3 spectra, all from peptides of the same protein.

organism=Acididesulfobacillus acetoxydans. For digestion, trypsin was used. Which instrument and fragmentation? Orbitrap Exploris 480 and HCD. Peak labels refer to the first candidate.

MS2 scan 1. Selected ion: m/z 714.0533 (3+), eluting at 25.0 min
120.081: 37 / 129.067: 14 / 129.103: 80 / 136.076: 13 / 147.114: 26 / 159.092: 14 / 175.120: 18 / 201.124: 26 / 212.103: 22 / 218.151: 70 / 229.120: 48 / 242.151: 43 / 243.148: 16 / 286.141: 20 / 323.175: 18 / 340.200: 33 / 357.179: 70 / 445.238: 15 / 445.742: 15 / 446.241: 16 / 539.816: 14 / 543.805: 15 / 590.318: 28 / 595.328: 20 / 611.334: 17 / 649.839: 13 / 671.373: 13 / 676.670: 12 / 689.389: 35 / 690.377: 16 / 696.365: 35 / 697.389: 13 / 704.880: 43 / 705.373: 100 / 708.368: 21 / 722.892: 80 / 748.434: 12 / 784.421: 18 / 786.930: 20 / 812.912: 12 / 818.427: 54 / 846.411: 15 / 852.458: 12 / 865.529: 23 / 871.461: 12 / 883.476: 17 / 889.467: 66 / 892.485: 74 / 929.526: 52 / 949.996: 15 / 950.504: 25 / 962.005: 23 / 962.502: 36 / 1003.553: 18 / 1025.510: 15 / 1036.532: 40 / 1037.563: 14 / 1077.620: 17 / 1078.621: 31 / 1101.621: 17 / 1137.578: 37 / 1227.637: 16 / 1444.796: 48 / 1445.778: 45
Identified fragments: 120.081 = imm F, 129.067 = b2, 129.103 = y1-H2O, 147.114 = y1, 201.124 = y2-NH3, 212.103 = int PN, 218.151 = y2, 229.120 = int LD, 242.151 = b3, 243.148 = int NK, 286.141 = int GLD, 340.200 = int PNK, 357.179 = b4, 445.238 = y8++, 445.742 = b9++, 446.241 = b9++ M+1, 543.805 = b11-H2O++, 590.318 = y5, 671.373 = y6-H2O, 689.389 = y6, 690.377 = y19+++, 696.365 = b7, 708.368 = parent-NH3+++, 722.892 = y13++, 786.930 = y14++, 818.427 = y7, 871.461 = y8-H2O, 883.476 = y16-H2O++, 889.467 = y8, 892.485 = y16++, 949.996 = y17++, 950.504 = y17++ M+1, 962.005 = b18++, 962.502 = b18++ M+1, 1003.553 = b10, 1036.532 = y9, 1137.578 = y10, 1444.796 = y13
Match: AGLDPNKPPLTFAEVEKDAK
Chance of being right: 99%

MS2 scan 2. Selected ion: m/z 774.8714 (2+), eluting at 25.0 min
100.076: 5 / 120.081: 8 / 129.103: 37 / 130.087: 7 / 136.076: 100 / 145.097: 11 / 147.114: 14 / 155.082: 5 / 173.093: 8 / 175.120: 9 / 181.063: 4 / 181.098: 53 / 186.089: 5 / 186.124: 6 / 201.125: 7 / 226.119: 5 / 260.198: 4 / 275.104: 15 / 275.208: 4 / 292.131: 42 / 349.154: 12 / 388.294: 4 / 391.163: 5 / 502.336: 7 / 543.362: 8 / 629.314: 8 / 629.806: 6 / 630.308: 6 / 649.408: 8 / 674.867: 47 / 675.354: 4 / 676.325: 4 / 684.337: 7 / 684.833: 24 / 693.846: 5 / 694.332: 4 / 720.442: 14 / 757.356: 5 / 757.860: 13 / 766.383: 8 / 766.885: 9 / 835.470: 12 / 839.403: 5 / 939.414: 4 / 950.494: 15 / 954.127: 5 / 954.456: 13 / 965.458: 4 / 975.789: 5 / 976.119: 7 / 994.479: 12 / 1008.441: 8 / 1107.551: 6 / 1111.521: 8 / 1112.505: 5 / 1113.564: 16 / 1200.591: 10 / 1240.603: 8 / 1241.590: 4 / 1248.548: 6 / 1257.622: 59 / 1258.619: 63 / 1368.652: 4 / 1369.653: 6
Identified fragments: 120.081 = imm F, 129.103 = y1-H2O, 130.087 = y1-NH3, 136.076 = imm Y, 147.114 = y1, 186.089 = int QG, 260.198 = y2, 275.104 = b2-NH3, 292.131 = b2, 349.154 = b3, 388.294 = y3, 502.336 = y4, 629.314 = y11++, 649.408 = y5, 684.337 = y12-H2O++, 684.833 = y12-NH3++, 720.442 = y6, 835.470 = y7, 950.494 = y8, 1113.564 = y9, 1200.591 = y10, 1240.603 = y11-NH3, 1257.622 = y11, 1258.619 = y11 M+1, 1368.652 = y12-NH3, 1369.653 = y12-NH3 M+1
Match: YQGSYDDAFNKLK
Chance of being right: 99%

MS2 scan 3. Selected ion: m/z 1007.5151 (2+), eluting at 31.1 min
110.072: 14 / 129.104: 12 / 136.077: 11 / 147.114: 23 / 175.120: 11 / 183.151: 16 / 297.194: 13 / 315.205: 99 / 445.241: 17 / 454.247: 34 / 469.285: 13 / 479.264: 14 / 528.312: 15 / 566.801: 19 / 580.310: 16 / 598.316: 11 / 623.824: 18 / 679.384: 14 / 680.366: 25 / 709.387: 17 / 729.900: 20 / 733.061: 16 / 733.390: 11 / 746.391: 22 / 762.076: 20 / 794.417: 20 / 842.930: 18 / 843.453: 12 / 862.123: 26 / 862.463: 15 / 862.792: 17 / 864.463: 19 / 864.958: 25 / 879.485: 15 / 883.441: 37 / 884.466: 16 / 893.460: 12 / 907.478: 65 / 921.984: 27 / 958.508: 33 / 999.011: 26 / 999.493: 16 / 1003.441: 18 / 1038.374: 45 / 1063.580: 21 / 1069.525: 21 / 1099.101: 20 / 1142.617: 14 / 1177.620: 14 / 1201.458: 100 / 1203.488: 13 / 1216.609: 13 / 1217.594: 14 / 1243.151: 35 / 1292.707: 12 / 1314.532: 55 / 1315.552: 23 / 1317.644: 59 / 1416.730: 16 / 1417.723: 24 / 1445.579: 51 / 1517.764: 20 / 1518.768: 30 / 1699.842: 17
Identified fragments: 110.072 = imm H, 129.104 = y1-H2O, 147.114 = y1, 297.194 = y3-H2O, 315.205 = y3, 479.264 = b6-H2O, 528.312 = y6, 580.310 = b7-H2O, 598.316 = b7, 679.384 = b8-H2O, 746.391 = y8, 864.463 = y16++, 864.958 = y16++ M+1, 883.441 = y9, 884.466 = y17-NH3++, 999.011 = parent-NH3++, 1069.525 = y10, 1216.609 = y11, 1317.644 = y12, 1416.730 = y13, 1417.723 = y13 M+1, 1517.764 = y14, 1518.768 = y14 M+1, 1699.842 = b17
Match: TAGGPITVTFWHSMGGVPAK
Chance of being right: 99%

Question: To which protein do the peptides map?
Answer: Bacterial extracellular solute-binding protein (DEACI_1310, A0A8S0XVX2).

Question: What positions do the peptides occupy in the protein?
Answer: TAGGPITVTFWHSMGGVPAK (34-53), YQGSYDDAFNKLK (75-87), AGLDPNKPPLTFAEVEKDAK (166-185).

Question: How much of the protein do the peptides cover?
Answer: The coverage comes to 53 of 450 residues, or 12%.